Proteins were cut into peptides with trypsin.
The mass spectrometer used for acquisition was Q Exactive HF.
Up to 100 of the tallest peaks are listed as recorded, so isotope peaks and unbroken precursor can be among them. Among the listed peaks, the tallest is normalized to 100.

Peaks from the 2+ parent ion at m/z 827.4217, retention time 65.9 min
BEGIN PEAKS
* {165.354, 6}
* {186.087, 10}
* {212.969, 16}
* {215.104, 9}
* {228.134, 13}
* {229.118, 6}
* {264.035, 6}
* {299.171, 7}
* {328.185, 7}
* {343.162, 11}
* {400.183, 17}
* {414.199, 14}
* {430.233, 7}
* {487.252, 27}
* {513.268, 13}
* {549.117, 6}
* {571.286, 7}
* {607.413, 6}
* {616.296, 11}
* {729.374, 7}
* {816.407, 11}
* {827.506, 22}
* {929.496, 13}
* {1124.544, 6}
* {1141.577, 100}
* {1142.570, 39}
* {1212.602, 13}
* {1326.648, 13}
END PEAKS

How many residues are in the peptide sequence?
A total of 16 residues.

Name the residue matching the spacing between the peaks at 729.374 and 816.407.
Observed 87.033, residue mass 87.032, matched to serine (S).

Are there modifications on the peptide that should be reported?
None to report.

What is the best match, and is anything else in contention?
* VDINAPDLSLEGPEGK - 99%

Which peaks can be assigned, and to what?
430.23: y4; 487.25: y5; 616.30: y6; 729.37: y7; 816.41: y8; 929.50: y9; 1141.58: y11; 571.29: y11 2+; 1212.60: y12; 1326.65: y13; 215.10: b2; 328.19: b3; 513.27: b5; 1124.54: y11-NH3; 186.09: NA internal; 228.13: IN internal; 229.12: DI internal; 299.17: INA internal; 343.16: DIN internal; 414.20: DINA internal

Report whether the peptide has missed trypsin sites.
No missed sites.

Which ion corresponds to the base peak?
The ion y11 gives the peak at m/z 1141.577; it corresponds to the last 11 residues (PDLSLEGPEGK), charge 1+.